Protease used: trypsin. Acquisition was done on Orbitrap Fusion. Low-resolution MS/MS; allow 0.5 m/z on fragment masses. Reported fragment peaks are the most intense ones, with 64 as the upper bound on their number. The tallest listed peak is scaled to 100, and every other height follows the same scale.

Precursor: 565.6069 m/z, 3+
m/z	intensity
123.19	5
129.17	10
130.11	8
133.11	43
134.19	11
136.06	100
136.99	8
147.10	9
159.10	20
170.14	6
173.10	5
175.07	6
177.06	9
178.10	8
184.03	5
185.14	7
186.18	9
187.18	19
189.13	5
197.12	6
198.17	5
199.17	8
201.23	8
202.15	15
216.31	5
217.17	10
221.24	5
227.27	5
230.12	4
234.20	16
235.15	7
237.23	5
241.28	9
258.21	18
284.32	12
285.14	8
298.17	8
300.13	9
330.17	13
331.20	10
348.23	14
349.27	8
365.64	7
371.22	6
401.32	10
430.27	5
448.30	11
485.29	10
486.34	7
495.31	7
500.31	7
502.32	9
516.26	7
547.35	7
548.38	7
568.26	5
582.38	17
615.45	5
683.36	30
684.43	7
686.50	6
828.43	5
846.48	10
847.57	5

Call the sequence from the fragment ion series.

Taking the precursor at m/z 565.6069 with its charge of 3+, we get a neutral mass of 1693.799 Da.

y series | from C-terminus | start H2O + H+ (19.018):
y1 147.10: +128.08 = K/Q
y2 234.20: +87.10 = S
y3 348.23: +114.03 = N
y4 495.31: +147.08 = F
y5 582.38: +87.07 = S
y6 683.36: +100.98 = T
y7 846.48: +163.12 = Y
Gap from the last y ion to MH+: 848.33 = an unassigned stretch

Take a proton (1.007) as the start and read the b series from the N-terminus:
b? 502.32: +501.31 = an unassigned stretch
b? 615.45: +113.13 = L/I
b? 686.50: +71.05 = A

Joining the ladders at b 686.50 and y 846.48: 162.83 = Y

Result: [501.31 Da]LAYYTSFNS(K/Q), incomplete where a mass is shown. Each L may be isoleucine.

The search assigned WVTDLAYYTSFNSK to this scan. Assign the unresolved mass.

Gap 501.31 -> WVTD (501.222)
The whole peptide comes to 1693.799 Da, against 1693.799 measured.

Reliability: 99%
Fragment assignments:
129.17 → y1-H2O
136.06 → Imm-Y
147.10 → y1
159.10 → Imm-W
217.17 → y2-NH3
234.20 → y2
258.21 → a2
330.17 → y3-H2O
348.23 → y3
495.31 → y4
502.32 → b4
582.38 → y5
615.45 → b5
683.36 → y6
684.43 → y6 isotope
686.50 → b6
828.43 → y7-H2O
846.48 → y7
847.57 → y7 isotope